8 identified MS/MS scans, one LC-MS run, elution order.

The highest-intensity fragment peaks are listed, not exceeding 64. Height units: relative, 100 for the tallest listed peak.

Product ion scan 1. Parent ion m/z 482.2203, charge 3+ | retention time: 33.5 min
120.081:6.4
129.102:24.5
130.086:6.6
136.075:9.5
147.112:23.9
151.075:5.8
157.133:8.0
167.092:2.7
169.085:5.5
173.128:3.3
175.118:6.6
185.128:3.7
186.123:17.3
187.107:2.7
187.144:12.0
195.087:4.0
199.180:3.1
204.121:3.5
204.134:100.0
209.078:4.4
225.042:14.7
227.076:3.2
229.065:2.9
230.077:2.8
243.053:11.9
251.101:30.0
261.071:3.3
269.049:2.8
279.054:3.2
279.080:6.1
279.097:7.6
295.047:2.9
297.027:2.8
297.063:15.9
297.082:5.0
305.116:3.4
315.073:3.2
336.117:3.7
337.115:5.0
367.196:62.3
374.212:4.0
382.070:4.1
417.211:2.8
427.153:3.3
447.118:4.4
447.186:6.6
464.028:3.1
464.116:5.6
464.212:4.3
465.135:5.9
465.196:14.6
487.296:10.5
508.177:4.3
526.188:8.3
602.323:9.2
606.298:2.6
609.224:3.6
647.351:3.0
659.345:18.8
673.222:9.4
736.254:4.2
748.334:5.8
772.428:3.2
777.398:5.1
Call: GHDSEM(+15.99)IGDLQAR (90%)
PTMs: oxidation on M6; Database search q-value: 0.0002
Ions assigned:
120.081:6.4 ?
129.102:24.5 ?
130.086:6.6 ?
136.075:9.5 ?
147.112:23.9 ?
151.075:5.8 ?
157.133:8.0 ?
167.092:2.7 a2
169.085:5.5 ?
173.128:3.3 ?
175.118:6.6 y1
185.128:3.7 ?
186.123:17.3 ?
187.107:2.7 ?
187.144:12.0 ?
195.087:4.0 b2
199.180:3.1 ?
204.121:3.5 ?
204.134:100.0 ?
209.078:4.4 ?
225.042:14.7 ?
227.076:3.2 ?
229.065:2.9 ?
230.077:2.8 ?
243.053:11.9 ?
251.101:30.0 ?
261.071:3.3 ?
269.049:2.8 ?
279.054:3.2 ?
279.080:6.1 ?
279.097:7.6 ?
295.047:2.9 ?
297.027:2.8 ?
297.063:15.9 ?
297.082:5.0 ?
305.116:3.4 ?
315.073:3.2 ?
336.117:3.7 ?
337.115:5.0 b6 2+
367.196:62.3 ?
374.212:4.0 y3
382.070:4.1 ?
417.211:2.8 ?
427.153:3.3 ?
447.118:4.4 ?
447.186:6.6 ?
464.028:3.1 ?
464.116:5.6 ?
464.212:4.3 ?
465.135:5.9 ?
465.196:14.6 ?
487.296:10.5 y4
508.177:4.3 b5-H2O
526.188:8.3 b5
602.323:9.2 y5
606.298:2.6 ?
609.224:3.6 b6-CH4SO
647.351:3.0 ?
659.345:18.8 y6
673.222:9.4 b6
736.254:4.2 ?
748.334:5.8 ?
772.428:3.2 y7
777.398:5.1 ?

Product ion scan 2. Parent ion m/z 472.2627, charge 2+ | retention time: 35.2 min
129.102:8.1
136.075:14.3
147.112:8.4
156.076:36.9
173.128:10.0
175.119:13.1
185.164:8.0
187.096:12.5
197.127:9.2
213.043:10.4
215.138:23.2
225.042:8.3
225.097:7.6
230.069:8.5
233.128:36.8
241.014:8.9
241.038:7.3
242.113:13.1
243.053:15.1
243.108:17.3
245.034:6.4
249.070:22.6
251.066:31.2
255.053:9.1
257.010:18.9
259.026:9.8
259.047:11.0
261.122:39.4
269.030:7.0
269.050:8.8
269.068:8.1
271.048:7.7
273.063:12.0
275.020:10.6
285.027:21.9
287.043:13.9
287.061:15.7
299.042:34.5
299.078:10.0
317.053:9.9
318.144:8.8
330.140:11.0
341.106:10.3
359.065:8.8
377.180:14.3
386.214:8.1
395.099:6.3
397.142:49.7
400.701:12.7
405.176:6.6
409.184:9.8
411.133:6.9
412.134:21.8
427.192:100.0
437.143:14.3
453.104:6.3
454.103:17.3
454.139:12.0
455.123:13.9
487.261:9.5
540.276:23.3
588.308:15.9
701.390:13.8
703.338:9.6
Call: EILTTPNR (90%)
PTMs: none; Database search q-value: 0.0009
Ions assigned:
129.102:8.1 ?
136.075:14.3 ?
147.112:8.4 ?
156.076:36.9 ?
173.128:10.0 ?
175.119:13.1 y1
185.164:8.0 ?
187.096:12.5 ?
197.127:9.2 ?
213.043:10.4 ?
215.138:23.2 a2
225.042:8.3 ?
225.097:7.6 ?
230.069:8.5 ?
233.128:36.8 ?
241.014:8.9 ?
241.038:7.3 ?
242.113:13.1 ?
243.053:15.1 ?
243.108:17.3 ?
245.034:6.4 ?
249.070:22.6 ?
251.066:31.2 ?
255.053:9.1 ?
257.010:18.9 ?
259.026:9.8 ?
259.047:11.0 ?
261.122:39.4 ?
269.030:7.0 ?
269.050:8.8 ?
269.068:8.1 ?
271.048:7.7 ?
273.063:12.0 ?
275.020:10.6 ?
285.027:21.9 ?
287.043:13.9 ?
287.061:15.7 ?
299.042:34.5 ?
299.078:10.0 ?
317.053:9.9 ?
318.144:8.8 ?
330.140:11.0 ?
341.106:10.3 ?
359.065:8.8 ?
377.180:14.3 ?
386.214:8.1 y3
395.099:6.3 ?
397.142:49.7 ?
400.701:12.7 ?
405.176:6.6 ?
409.184:9.8 ?
411.133:6.9 ?
412.134:21.8 ?
427.192:100.0 ?
437.143:14.3 ?
453.104:6.3 ?
454.103:17.3 ?
454.139:12.0 ?
455.123:13.9 ?
487.261:9.5 y4
540.276:23.3 ?
588.308:15.9 y5
701.390:13.8 y6
703.338:9.6 ?

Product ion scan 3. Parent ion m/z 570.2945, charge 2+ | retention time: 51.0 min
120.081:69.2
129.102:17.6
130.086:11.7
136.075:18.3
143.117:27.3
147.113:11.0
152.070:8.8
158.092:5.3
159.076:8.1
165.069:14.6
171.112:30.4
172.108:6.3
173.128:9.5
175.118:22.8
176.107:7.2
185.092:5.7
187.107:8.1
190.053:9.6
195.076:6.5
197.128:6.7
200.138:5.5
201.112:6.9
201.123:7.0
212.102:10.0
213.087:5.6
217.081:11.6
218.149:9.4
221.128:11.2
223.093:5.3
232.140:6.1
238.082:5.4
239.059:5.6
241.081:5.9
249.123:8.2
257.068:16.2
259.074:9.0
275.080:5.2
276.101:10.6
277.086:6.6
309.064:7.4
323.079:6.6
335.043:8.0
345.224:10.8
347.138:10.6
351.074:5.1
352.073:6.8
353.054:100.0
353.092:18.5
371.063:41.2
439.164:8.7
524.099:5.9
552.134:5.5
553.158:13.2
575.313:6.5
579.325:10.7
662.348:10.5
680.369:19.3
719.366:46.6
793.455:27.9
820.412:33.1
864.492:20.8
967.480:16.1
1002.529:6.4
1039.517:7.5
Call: M(+15.99)QALTYLQR (99%)
PTMs: oxidation on M1; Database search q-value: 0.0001
Ions assigned:
120.081:69.2 ?
129.102:17.6 ?
130.086:11.7 ?
136.075:18.3 imm. Y
143.117:27.3 ?
147.113:11.0 ?
152.070:8.8 ?
158.092:5.3 y1-NH3
159.076:8.1 ?
165.069:14.6 ?
171.112:30.4 ?
172.108:6.3 ?
173.128:9.5 ?
175.118:22.8 y1
176.107:7.2 ?
185.092:5.7 ?
187.107:8.1 ?
190.053:9.6 ?
195.076:6.5 ?
197.128:6.7 ?
200.138:5.5 ?
201.112:6.9 ?
201.123:7.0 ?
212.102:10.0 b2-CH4SO
213.087:5.6 ?
217.081:11.6 ?
218.149:9.4 ?
221.128:11.2 ?
223.093:5.3 ?
232.140:6.1 ?
238.082:5.4 ?
239.059:5.6 ?
241.081:5.9 ?
249.123:8.2 ?
257.068:16.2 ?
259.074:9.0 b2-NH3
275.080:5.2 ?
276.101:10.6 b2
277.086:6.6 ?
309.064:7.4 ?
323.079:6.6 ?
335.043:8.0 ?
345.224:10.8 ?
347.138:10.6 b3
351.074:5.1 ?
352.073:6.8 ?
353.054:100.0 ?
353.092:18.5 ?
371.063:41.2 ?
439.164:8.7 ?
524.099:5.9 ?
552.134:5.5 ?
553.158:13.2 ?
575.313:6.5 ?
579.325:10.7 y4
662.348:10.5 ?
680.369:19.3 y5
719.366:46.6 ?
793.455:27.9 y6
820.412:33.1 ?
864.492:20.8 y7
967.480:16.1 ?
1002.529:6.4 ?
1039.517:7.5 ?

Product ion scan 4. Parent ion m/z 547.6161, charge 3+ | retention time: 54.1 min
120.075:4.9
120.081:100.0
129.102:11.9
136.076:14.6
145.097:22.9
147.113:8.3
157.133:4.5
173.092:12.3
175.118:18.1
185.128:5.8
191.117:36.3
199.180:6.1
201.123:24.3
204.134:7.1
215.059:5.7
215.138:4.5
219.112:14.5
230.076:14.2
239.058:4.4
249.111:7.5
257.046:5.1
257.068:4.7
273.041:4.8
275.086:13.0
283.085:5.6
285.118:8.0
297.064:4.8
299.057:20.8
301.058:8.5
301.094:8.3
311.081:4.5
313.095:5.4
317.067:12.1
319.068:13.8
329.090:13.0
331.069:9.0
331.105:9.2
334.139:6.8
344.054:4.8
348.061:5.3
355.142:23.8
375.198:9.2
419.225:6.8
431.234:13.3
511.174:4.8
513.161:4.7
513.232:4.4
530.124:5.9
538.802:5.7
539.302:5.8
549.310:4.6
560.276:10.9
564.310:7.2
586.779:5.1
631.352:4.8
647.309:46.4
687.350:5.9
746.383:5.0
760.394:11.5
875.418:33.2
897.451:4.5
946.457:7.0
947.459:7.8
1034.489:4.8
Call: TAAILHGGSPDFVGNGK (90%)
PTMs: none; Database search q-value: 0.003
Ions assigned:
120.075:4.9 ?
120.081:100.0 imm. F
129.102:11.9 y1-H2O
136.076:14.6 ?
145.097:22.9 a2
147.113:8.3 y1
157.133:4.5 ?
173.092:12.3 b2
175.118:18.1 ?
185.128:5.8 ?
191.117:36.3 ?
199.180:6.1 ?
201.123:24.3 ?
204.134:7.1 y2
215.059:5.7 ?
215.138:4.5 ?
219.112:14.5 ?
230.076:14.2 ?
239.058:4.4 ?
249.111:7.5 ?
257.046:5.1 ?
257.068:4.7 ?
273.041:4.8 ?
275.086:13.0 ?
283.085:5.6 ?
285.118:8.0 ?
297.064:4.8 ?
299.057:20.8 ?
301.058:8.5 ?
301.094:8.3 ?
311.081:4.5 ?
313.095:5.4 ?
317.067:12.1 ?
319.068:13.8 ?
329.090:13.0 ?
331.069:9.0 ?
331.105:9.2 ?
334.139:6.8 ?
344.054:4.8 ?
348.061:5.3 ?
355.142:23.8 ?
375.198:9.2 y4
419.225:6.8 ?
431.234:13.3 ?
511.174:4.8 ?
513.161:4.7 ?
513.232:4.4 ?
530.124:5.9 ?
538.802:5.7 ?
539.302:5.8 ?
549.310:4.6 ?
560.276:10.9 ?
564.310:7.2 ?
586.779:5.1 ?
631.352:4.8 ?
647.309:46.4 ?
687.350:5.9 ?
746.383:5.0 ?
760.394:11.5 ?
875.418:33.2 ?
897.451:4.5 ?
946.457:7.0 ?
947.459:7.8 ?
1034.489:4.8 y11
Another precursor seems to contribute: FADLSEAANR, charge 2, m/z 547.26; its peaks: 175.118 y1, 219.112 b2, 334.139 b3, 431.234 y4, 560.276 y5, 647.309 y6, 760.394 y7, 875.418 y8, 946.457 y9

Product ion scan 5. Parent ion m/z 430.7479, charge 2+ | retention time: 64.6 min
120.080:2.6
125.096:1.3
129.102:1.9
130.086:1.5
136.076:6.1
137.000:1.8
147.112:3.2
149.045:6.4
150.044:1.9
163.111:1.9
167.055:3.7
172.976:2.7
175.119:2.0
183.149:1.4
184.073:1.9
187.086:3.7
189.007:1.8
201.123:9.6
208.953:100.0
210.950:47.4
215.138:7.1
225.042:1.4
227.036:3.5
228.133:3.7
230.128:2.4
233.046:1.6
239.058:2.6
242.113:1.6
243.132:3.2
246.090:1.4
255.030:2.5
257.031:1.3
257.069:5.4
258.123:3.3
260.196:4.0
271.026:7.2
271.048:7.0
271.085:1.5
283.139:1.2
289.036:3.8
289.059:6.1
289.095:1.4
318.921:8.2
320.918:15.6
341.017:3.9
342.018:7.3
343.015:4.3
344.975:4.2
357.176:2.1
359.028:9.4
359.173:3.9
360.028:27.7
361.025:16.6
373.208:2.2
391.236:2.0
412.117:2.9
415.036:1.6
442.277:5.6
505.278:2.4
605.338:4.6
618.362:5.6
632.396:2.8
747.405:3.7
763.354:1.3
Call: LEINMLK (90%)
PTMs: none; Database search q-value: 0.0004
Ions assigned:
120.080:2.6 ?
125.096:1.3 ?
129.102:1.9 y1-H2O
130.086:1.5 y1-NH3
136.076:6.1 ?
137.000:1.8 ?
147.112:3.2 y1
149.045:6.4 ?
150.044:1.9 ?
163.111:1.9 ?
167.055:3.7 ?
172.976:2.7 ?
175.119:2.0 ?
183.149:1.4 ?
184.073:1.9 ?
187.086:3.7 ?
189.007:1.8 ?
201.123:9.6 ?
208.953:100.0 ?
210.950:47.4 ?
215.138:7.1 a2
225.042:1.4 ?
227.036:3.5 ?
228.133:3.7 ?
230.128:2.4 ?
233.046:1.6 ?
239.058:2.6 ?
242.113:1.6 ?
243.132:3.2 b2
246.090:1.4 ?
255.030:2.5 ?
257.031:1.3 ?
257.069:5.4 ?
258.123:3.3 ?
260.196:4.0 y2
271.026:7.2 ?
271.048:7.0 ?
271.085:1.5 ?
283.139:1.2 ?
289.036:3.8 ?
289.059:6.1 ?
289.095:1.4 ?
318.921:8.2 ?
320.918:15.6 ?
341.017:3.9 ?
342.018:7.3 ?
343.015:4.3 ?
344.975:4.2 ?
357.176:2.1 ?
359.028:9.4 ?
359.173:3.9 ?
360.028:27.7 ?
361.025:16.6 ?
373.208:2.2 ?
391.236:2.0 y3
412.117:2.9 ?
415.036:1.6 ?
442.277:5.6 ?
505.278:2.4 y4
605.338:4.6 ?
618.362:5.6 y5
632.396:2.8 ?
747.405:3.7 y6
763.354:1.3 ?

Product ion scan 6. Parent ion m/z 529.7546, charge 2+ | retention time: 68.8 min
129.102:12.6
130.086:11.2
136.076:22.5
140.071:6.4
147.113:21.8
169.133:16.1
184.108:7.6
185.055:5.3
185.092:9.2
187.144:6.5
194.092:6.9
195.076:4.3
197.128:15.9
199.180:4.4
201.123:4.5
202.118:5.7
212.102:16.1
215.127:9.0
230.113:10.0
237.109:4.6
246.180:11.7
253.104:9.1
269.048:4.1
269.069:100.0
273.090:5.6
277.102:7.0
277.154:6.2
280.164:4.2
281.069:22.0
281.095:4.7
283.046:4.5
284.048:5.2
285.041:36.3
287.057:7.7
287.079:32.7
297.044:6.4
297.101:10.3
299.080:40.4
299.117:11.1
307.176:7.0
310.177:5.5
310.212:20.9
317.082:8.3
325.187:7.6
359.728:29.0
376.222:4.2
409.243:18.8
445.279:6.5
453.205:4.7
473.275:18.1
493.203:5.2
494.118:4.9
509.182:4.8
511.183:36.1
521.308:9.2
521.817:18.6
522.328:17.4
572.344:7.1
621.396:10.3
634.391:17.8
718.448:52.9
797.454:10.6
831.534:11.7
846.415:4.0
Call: DDLELYYK (90%)
PTMs: none; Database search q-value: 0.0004
Ions assigned:
129.102:12.6 y1-H2O
130.086:11.2 y1-NH3
136.076:22.5 imm. Y
140.071:6.4 ?
147.113:21.8 y1
169.133:16.1 ?
184.108:7.6 ?
185.055:5.3 ?
185.092:9.2 ?
187.144:6.5 ?
194.092:6.9 ?
195.076:4.3 ?
197.128:15.9 ?
199.180:4.4 ?
201.123:4.5 ?
202.118:5.7 ?
212.102:16.1 ?
215.127:9.0 ?
230.113:10.0 ?
237.109:4.6 ?
246.180:11.7 ?
253.104:9.1 ?
269.048:4.1 ?
269.069:100.0 ?
273.090:5.6 ?
277.102:7.0 ?
277.154:6.2 ?
280.164:4.2 ?
281.069:22.0 ?
281.095:4.7 ?
283.046:4.5 ?
284.048:5.2 ?
285.041:36.3 ?
287.057:7.7 ?
287.079:32.7 ?
297.044:6.4 ?
297.101:10.3 ?
299.080:40.4 ?
299.117:11.1 ?
307.176:7.0 ?
310.177:5.5 y2
310.212:20.9 ?
317.082:8.3 ?
325.187:7.6 ?
359.728:29.0 ?
376.222:4.2 ?
409.243:18.8 ?
445.279:6.5 ?
453.205:4.7 ?
473.275:18.1 ?
493.203:5.2 ?
494.118:4.9 ?
509.182:4.8 ?
511.183:36.1 ?
521.308:9.2 ?
521.817:18.6 ?
522.328:17.4 ?
572.344:7.1 ?
621.396:10.3 ?
634.391:17.8 ?
718.448:52.9 ?
797.454:10.6 ?
831.534:11.7 ?
846.415:4.0 ?

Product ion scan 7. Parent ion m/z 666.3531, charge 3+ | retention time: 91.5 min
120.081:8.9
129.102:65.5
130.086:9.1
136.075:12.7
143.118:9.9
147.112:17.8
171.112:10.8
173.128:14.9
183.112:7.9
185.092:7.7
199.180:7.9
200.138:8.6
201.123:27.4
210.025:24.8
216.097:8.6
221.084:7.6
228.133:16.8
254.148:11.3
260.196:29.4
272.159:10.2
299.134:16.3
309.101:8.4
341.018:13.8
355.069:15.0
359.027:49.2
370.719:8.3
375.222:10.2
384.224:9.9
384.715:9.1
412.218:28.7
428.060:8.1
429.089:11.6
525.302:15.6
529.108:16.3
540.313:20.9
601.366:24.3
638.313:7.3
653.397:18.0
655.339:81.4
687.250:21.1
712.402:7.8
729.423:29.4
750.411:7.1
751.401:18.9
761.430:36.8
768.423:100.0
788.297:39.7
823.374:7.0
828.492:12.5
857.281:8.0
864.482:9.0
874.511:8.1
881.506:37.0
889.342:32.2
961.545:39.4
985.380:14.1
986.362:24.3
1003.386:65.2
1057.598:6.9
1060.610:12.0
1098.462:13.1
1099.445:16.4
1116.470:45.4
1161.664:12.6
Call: EM(+15.99)SNLHLVTQVQAELLR (90%)
PTMs: oxidation on M2; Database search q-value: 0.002
Ions assigned:
120.081:8.9 ?
129.102:65.5 ?
130.086:9.1 ?
136.075:12.7 ?
143.118:9.9 ?
147.112:17.8 ?
171.112:10.8 ?
173.128:14.9 ?
183.112:7.9 ?
185.092:7.7 ?
199.180:7.9 ?
200.138:8.6 ?
201.123:27.4 ?
210.025:24.8 ?
216.097:8.6 ?
221.084:7.6 ?
228.133:16.8 ?
254.148:11.3 ?
260.196:29.4 ?
272.159:10.2 ?
299.134:16.3 ?
309.101:8.4 ?
341.018:13.8 ?
355.069:15.0 ?
359.027:49.2 ?
370.719:8.3 ?
375.222:10.2 ?
384.224:9.9 ?
384.715:9.1 ?
412.218:28.7 ?
428.060:8.1 ?
429.089:11.6 ?
525.302:15.6 ?
529.108:16.3 ?
540.313:20.9 ?
601.366:24.3 y5
638.313:7.3 ?
653.397:18.0 ?
655.339:81.4 ?
687.250:21.1 ?
712.402:7.8 y6-NH3
729.423:29.4 y6
750.411:7.1 ?
751.401:18.9 ?
761.430:36.8 ?
768.423:100.0 ?
788.297:39.7 ?
823.374:7.0 b7-H2O
828.492:12.5 y7
857.281:8.0 ?
864.482:9.0 ?
874.511:8.1 ?
881.506:37.0 ?
889.342:32.2 ?
961.545:39.4 ?
985.380:14.1 ?
986.362:24.3 ?
1003.386:65.2 ?
1057.598:6.9 y9
1060.610:12.0 ?
1098.462:13.1 ?
1099.445:16.4 ?
1116.470:45.4 ?
1161.664:12.6 ?

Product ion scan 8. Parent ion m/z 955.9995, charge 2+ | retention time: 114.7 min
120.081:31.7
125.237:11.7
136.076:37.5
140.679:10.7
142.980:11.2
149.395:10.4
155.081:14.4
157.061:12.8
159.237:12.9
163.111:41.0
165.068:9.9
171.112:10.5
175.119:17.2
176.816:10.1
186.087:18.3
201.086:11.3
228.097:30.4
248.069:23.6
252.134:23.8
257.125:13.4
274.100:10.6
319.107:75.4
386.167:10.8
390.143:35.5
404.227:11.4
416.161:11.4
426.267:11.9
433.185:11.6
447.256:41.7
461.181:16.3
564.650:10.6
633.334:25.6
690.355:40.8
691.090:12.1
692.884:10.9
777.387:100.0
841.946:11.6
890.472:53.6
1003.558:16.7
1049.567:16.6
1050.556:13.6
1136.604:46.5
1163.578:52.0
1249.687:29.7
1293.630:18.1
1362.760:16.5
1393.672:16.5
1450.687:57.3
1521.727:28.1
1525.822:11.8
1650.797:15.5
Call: NAAEYLLSSGINGSFLVR (90%)
PTMs: none; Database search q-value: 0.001
Ions assigned:
120.081:31.7 imm. F
125.237:11.7 ?
136.076:37.5 imm. Y
140.679:10.7 ?
142.980:11.2 ?
149.395:10.4 ?
155.081:14.4 ?
157.061:12.8 ?
159.237:12.9 ?
163.111:41.0 ?
165.068:9.9 ?
171.112:10.5 ?
175.119:17.2 y1
176.816:10.1 ?
186.087:18.3 b2
201.086:11.3 ?
228.097:30.4 ?
248.069:23.6 ?
252.134:23.8 ?
257.125:13.4 b3
274.100:10.6 ?
319.107:75.4 ?
386.167:10.8 b4
390.143:35.5 ?
404.227:11.4 ?
416.161:11.4 ?
426.267:11.9 ?
433.185:11.6 ?
447.256:41.7 internal-SFLV
461.181:16.3 ?
564.650:10.6 ?
633.334:25.6 ?
690.355:40.8 ?
691.090:12.1 ?
692.884:10.9 ?
777.387:100.0 ?
841.946:11.6 ?
890.472:53.6 y17-NH3 2+
1003.558:16.7 ?
1049.567:16.6 y10
1050.556:13.6 ?
1136.604:46.5 y11
1163.578:52.0 ?
1249.687:29.7 y12
1293.630:18.1 ?
1362.760:16.5 y13
1393.672:16.5 ?
1450.687:57.3 ?
1521.727:28.1 ?
1525.822:11.8 y14
1650.797:15.5 ?

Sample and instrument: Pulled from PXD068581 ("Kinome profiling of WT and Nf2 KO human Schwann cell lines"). The sample material stems from Homo sapiens. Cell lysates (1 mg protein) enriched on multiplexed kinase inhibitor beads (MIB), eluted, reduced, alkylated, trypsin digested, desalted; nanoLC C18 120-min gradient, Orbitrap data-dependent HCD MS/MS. Experimental condition: strain: hTERT ipn02.3 2lambda Schwann cell line; material: cultured Schwann cells; genotype: NF2 knockout; clone: NF2 knockout clone 3; medium: DMEM with 10% fetal bovine serum; extract: multiplexed kinase inhibitor bead (MIB) enrichment. Proteins were subjected to digestion with trypsin. Acquisition details: instrument Q Exactive HF, fragmentation HCD.